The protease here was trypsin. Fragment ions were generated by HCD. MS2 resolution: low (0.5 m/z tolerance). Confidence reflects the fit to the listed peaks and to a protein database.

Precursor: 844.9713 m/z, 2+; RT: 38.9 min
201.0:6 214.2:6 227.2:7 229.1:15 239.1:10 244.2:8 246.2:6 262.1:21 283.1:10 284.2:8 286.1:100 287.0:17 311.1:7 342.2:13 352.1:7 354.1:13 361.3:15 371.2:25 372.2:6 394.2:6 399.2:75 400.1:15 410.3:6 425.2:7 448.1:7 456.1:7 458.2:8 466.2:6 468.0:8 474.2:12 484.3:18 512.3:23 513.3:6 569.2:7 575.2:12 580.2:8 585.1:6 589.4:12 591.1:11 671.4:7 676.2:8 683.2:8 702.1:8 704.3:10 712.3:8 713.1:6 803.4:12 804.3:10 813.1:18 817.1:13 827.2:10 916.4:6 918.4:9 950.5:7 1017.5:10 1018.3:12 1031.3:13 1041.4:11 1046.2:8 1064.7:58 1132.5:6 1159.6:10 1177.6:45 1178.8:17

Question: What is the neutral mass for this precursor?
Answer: 1687.928 Da, where the mass equals 2 times (m/z − 1.00728).

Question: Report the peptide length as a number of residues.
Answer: 16 residues in total.

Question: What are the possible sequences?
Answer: GIDLIIGGHTHTLVDK
Match confidence: 99%

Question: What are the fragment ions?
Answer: y2 = 262.1, y3 = 361.3, y4 = 474.2, y5 = 575.2, y6 = 712.3, y8 = 950.5, y10 = 1064.7, y11 = 1177.6, y11++ = 589.4, b3 = 286.1, b4 = 399.2, b5 = 512.3, y2-H2O = 244.2, y11-H2O++ = 580.2, a4 = 371.2, a5 = 484.3, b4 isotope = 400.1, b5 isotope = 513.3, y11 isotope = 1178.8

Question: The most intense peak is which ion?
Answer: What appears at m/z 286.1 is b3, namely the first 3 residues (GID), charge 1+.

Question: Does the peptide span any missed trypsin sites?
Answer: No site was missed.